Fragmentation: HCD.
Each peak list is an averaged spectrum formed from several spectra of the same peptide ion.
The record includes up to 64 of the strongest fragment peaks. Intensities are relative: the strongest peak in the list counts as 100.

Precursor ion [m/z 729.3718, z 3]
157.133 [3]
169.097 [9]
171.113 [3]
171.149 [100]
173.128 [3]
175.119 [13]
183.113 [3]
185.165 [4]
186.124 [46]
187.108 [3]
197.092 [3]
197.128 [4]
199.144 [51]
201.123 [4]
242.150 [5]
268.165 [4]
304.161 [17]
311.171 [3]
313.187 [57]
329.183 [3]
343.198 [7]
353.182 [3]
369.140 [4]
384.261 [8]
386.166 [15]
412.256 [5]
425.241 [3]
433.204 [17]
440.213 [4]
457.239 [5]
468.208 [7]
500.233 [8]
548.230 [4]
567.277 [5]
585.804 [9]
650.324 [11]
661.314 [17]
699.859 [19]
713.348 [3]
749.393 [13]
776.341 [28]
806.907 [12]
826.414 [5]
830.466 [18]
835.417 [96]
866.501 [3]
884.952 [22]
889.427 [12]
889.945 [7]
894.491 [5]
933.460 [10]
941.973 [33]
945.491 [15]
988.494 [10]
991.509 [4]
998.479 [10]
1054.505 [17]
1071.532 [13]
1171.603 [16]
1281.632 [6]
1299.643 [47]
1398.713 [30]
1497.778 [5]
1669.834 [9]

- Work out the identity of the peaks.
  175.119 y1 +R, 304.161 y2 +E, 433.204 y3 +E, 548.230 y4 +D, 661.314 y5 +I, 776.341 y6 +D, 889.427 y7 +L, 988.494 y8 +V, 199.144 b2 +VV, 313.187 b3 +N, 412.256 b4 +V, 567.277 b6-NH3, 171.149 a2, 384.261 a4, 386.166 internal NVGD

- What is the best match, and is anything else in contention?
  1. VVNVGDVVEVM(cam)VLDIDEER (prob. 0.95)

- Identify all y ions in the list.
  y1, y2, y3, y4, y5, y6, y7 and y8.

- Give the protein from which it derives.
  Small ribosomal subunit protein bS1 (rpsA, P0AG67), residues 321 to 339.

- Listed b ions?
  b2, b3 and b4.

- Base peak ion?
  m/z 171.149 is due to a2, that is, the first 2 residues (VV), charge 1+, minus CO.